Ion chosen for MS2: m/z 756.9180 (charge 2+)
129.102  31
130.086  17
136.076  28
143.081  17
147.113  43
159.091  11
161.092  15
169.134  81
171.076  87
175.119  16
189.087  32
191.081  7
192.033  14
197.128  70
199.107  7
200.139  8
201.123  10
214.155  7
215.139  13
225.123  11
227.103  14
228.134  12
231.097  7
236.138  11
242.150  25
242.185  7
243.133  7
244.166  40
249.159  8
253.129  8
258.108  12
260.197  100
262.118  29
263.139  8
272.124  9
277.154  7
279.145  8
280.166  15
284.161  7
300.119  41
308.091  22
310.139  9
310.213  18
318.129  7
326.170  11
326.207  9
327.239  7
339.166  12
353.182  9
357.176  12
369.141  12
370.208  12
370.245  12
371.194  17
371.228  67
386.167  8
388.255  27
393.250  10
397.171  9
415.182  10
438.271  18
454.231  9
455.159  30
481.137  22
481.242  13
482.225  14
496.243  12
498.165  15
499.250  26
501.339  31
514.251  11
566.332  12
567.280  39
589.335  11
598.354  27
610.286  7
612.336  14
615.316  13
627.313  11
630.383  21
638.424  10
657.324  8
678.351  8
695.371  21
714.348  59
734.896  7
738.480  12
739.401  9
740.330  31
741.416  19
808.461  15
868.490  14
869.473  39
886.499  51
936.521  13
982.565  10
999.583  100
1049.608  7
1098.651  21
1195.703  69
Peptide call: STEPVLQQELQLK
Certainty: confident
Formula: C66H113N17O23
Protein's organism: Homo sapiens
Order not shown by the fragments: S1-T2
Matched peaks: y1-H2O+ at 129.102; y1-NH3+ at 130.086; y1+ at 147.113; a2+ at 161.092; int(PV-CO) at 169.134; b2-H2O+ at 171.076; b2+ at 189.087; int(PV) at 197.128; int(EP-CO) at 199.107; int(LQ-CO) at 214.155; int(EL-CO) at 215.139; int(EL-H2O) at 225.123; int(EP) at 227.103; int(TE) at 231.097; int(LQ) at 242.150; y2-H2O+ at 242.185; int(EL) at 243.133; int(QE) at 258.108; y2+ at 260.197; b3-H2O+ at 300.119; int(PVL) at 310.213; b3+ at 318.129; int(EPV) at 326.170; int(QEL-H2O) at 353.182; int(LQQ) at 370.208; y3-H2O+ at 370.245; int(QEL) at 371.194; y3-NH3+ at 371.228; int(QQE) at 386.167; y3+ at 388.255; b4-H2O+ at 397.171; b4+ at 415.182; int(PVLQ) at 438.271; b5-H2O+ at 496.243; int(LQQE) at 499.250; y4+ at 501.339; b5+ at 514.251; int(PVLQQ) at 566.332; y10++ at 598.354; y5+ at 630.383; int(PVLQQE) at 695.371; y6-NH3+ at 741.416; y7-H2O+ at 868.490; y7-NH3+ at 869.473; y7+ at 886.499; y8-NH3+ at 982.565; y8+ at 999.583; y9+ at 1098.651; y10+ at 1195.703

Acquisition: The sample analysed here came from Homo sapiens. Experimental condition: clinical group: histologically normal; time: adult; material: monocytes; extract: basic reversed-phase peptide fractionation; method: basic reversed-phase fractionation, LTQ Orbitrap Elite; fraction: 17. The experiment used HCD for fragmentation.